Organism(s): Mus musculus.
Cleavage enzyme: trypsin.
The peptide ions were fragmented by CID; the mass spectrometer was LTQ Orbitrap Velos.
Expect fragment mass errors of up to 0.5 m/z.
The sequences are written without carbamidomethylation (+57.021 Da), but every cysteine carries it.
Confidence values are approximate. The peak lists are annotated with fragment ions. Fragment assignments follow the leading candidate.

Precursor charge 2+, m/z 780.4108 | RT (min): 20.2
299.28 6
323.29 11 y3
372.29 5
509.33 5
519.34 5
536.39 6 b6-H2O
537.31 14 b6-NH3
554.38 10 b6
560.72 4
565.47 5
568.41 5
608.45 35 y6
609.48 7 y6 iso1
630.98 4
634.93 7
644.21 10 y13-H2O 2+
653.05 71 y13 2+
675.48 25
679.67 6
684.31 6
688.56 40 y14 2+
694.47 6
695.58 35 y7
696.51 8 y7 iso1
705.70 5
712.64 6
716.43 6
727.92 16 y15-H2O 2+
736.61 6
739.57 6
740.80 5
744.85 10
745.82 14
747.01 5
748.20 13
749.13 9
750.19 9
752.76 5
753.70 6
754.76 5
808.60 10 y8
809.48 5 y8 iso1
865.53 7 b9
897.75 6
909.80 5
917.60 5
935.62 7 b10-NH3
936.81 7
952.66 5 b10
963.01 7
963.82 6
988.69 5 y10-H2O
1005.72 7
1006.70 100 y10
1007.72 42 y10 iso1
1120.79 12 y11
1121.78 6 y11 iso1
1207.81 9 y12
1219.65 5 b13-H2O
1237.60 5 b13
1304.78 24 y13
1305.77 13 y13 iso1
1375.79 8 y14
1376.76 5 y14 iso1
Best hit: SPAPSNPTLSPSTPAK[Label:13C(6)15N(2)]
Conf.: confident
Next best: n/a
PTMs: a heavy SILAC label on K16; Elemental formula: C61[13C]6H110N16[15N]2O24; Matched intensity: 68%; Cleavages seen: 9 of 15; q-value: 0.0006; Protein match: Myb-binding protein 1A (Mybbp1a, Q7TPV4); Location: 1244-1259; Organism: Mus musculus; Neutral mass: 1558.807 Da; Order taken from the database: S1-P2, P7-T8, P11-T13, P14-K16